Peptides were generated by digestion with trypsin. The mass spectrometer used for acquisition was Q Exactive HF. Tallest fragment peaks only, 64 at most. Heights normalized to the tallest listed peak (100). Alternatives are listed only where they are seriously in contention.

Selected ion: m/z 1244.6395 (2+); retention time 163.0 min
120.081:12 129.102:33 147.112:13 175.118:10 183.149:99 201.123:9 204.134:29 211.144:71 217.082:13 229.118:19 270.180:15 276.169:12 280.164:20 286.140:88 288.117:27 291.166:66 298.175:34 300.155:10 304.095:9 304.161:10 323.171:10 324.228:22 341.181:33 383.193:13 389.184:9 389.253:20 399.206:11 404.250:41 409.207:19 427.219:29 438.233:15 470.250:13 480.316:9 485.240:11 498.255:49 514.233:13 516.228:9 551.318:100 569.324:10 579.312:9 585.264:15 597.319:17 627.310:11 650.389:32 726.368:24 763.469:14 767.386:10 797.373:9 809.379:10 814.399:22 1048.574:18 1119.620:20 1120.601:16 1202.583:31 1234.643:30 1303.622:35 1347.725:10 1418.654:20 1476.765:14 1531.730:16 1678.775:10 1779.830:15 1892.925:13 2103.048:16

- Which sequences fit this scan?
  LDGMPISEAVEINAGNNLVFLSGK [high, 98%]

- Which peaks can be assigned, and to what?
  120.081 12 F immonium
129.102 33 y(1)-H2O
147.112 13 y(1)
175.118 10 ?
183.149 99 ?
201.123 9 a(2)
204.134 29 y(2)
211.144 71 ?
217.082 13 ?
229.118 19 b(2)
270.180 15 ?
276.169 12 ?
280.164 20 int(PIS-H2O)
286.140 88 b(3)
288.117 27 int(SEA)
291.166 66 y(3)
298.175 34 int(PIS)
300.155 10 int(EAV)
304.095 9 int(DGM)
304.161 10 ?
323.171 10 ?
324.228 22 ?
341.181 33 ?
383.193 13 ?
389.184 9 ?
389.253 20 ?
399.206 11 int(GMPI)
404.250 41 y(4)
409.207 19 ?
427.219 29 int(PISE)
438.233 15 ?
470.250 13 ?
480.316 9 ?
485.240 11 ?
498.255 49 int(PISEA)
514.233 13 b(5)
516.228 9 ?
551.318 100 y(5)
569.324 10 ?
579.312 9 ?
585.264 15 ?
597.319 17 int(PISEAV)
627.310 11 b(6)
650.389 32 y(6)
726.368 24 ?
763.469 14 y(7)
767.386 10 ?
797.373 9 ?
809.379 10 ?
814.399 22 ?
1048.574 18 y(10)
1119.620 20 y(11)
1120.601 16 ?
1202.583 31 ?
1234.643 30 ?
1303.622 35 ?
1347.725 10 ?
1418.654 20 ?
1476.765 14 ?
1531.730 16 ?
1678.775 10 ?
1779.830 15 ?
1892.925 13 ?
2103.048 16 ?

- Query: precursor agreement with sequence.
  Theoretical m/z = 1244.6412, thus error = -1.4 ppm.